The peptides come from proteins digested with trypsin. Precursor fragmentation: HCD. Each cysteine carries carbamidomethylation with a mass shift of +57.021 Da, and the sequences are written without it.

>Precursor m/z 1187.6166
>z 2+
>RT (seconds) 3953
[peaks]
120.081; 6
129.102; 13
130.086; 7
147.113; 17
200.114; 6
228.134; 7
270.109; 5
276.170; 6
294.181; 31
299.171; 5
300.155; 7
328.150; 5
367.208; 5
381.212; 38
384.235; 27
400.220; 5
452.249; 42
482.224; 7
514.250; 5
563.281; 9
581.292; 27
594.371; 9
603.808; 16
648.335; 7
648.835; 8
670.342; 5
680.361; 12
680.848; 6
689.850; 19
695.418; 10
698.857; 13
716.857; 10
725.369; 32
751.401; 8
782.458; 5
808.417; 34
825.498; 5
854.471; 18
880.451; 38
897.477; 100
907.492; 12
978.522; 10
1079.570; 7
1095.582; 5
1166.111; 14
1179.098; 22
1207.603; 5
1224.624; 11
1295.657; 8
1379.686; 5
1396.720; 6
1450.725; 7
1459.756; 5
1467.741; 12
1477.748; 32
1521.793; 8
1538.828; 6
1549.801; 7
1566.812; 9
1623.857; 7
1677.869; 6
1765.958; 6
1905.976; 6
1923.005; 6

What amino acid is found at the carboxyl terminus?
Lysine, i.e. K.

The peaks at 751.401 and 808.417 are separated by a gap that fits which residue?
The match is glycine (G): gap 57.016, residue mass 57.021.

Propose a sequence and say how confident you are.
1. (+43.01)-RLAPITSDPTEATAVGAVEASFK (prob. 99%)

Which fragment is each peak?
- 120.081: imm. F
- 129.102: y(1)-H2O
- 130.086: y(1)-NH3
- 147.113: y(1)
- 200.114: b(1)
- 228.134: internal-AVG
- 276.170: y(2)-H2O
- 294.181: y(2)
- 299.171: internal-AVGA
- 300.155: internal-AVE
- 328.150: internal-PTE
- 367.208: b(3)-NH3
- 381.212: y(3)
- 384.235: b(3)
- 452.249: y(4)
- 514.250: internal-PITSD
- 563.281: y(5)-H2O
- 581.292: y(5)
- 594.371: b(5)
- 603.808: b(11)-H2O 2+
- 648.335: b(12) 2+
- 648.835: b(12) 2+ 13C
- 680.361: y(6)
- 689.850: b(13)-H2O 2+
- 695.418: b(6)
- 698.857: b(13) 2+
- 725.369: b(14)-H2O 2+
- 751.401: y(7)
- 782.458: b(7)
- 808.417: y(8)
- 880.451: b(8)-NH3
- 897.477: b(8)
- 907.492: y(9)
- 978.522: y(10)
- 1079.570: y(11)
- 1095.582: b(10)
- 1179.098: parent-NH3 2+
- 1207.603: b(11)-NH3
- 1224.624: b(11)
- 1295.657: b(12)
- 1379.686: b(13)-NH3
- 1450.725: b(14)-NH3
- 1467.741: b(14)
- 1477.748: y(15)
- 1566.812: b(15)

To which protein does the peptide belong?
Pyruvate kinase PKM (PKM, P14618), residues 400 to 422.

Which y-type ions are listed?
y1, y2, y3, y4, y5, y6, y7, y8, y9, y10, y11 and y15.